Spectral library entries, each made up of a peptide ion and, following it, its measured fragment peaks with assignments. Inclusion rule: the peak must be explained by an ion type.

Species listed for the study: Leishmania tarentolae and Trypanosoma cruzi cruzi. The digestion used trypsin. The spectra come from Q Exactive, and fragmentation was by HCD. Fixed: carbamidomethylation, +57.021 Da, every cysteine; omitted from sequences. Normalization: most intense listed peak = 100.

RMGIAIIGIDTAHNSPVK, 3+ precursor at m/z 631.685
'143.118','13' [int GI-28] '147.113','29' [y1] '169.133','4' [int PV-28] '171.113','10' [int GI] '197.128','4' [int PV] '209.103','3' [int AH] '242.150','3' [int GIA] '246.180','4' [y2] '252.108','4' [int HN] '286.141','5' [int GID]
'321.691','5' [b6^2] '339.139','5' [int HNS] '341.186','7' [y6^2] '343.234','13' [y3] '376.706','3' [y7^2] '378.233','5' [b7^2] '399.222','4' [int IGID] '406.743','4' [b8^2] '430.266','11' [y4] '458.256','7' [b4]
'484.743','7' [y9^2] '527.284','3' [y5-17] '529.291','59' [b5] '541.285','4' [y10^2] '544.309','17' [y5] '569.794','6' [y11^2] '614.381','26' [a6] '626.334','5' [y12^2] '642.375','100' [b6] '675.369','3' [b13^2]
'681.368','23' [y6] '727.465','12' [a7] '732.392','7' [b14^2] '737.443','13' [b7-18] '752.405','16' [y7] '755.460','21' [b7] '766.898','4' [b15-18^2] '775.908','12' [b15^2] '784.485','3' [a8] '812.481','60' [b8]
'824.435','3' [b16^2] '853.451','21' [y8] '873.967','3' [b17^2] '897.570','6' [a9] '925.570','8' [b9] '950.469','5' [y9-18] '951.459','4' [y9-17] '968.478','40' [y9] '1040.593','13' [b10] '1081.561','6' [y10]
'1120.583','4' [y11-18] '1138.585','33' [y11] '1141.637','3' [b11] '1212.680','10' [b12] '1251.679','7' [y12]
Conf.: confident

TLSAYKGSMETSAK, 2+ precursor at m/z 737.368
'129.103','55' [y1-18] '130.086','15' [y1-17] '136.076','13' [immonium Y] '147.113','25' [y1] '187.144','100' [a2] '215.139','31' [b2] '218.151','12' [y2] '284.162','15' [b3-18] '292.165','11' [int YK] '302.172','18' [b3]
'305.183','9' [y3] '355.198','23' [b4-18] '406.231','11' [y4] '810.371','46' [y8] '938.461','21' [y9] '1101.528','14' [y10]
Conf.: confident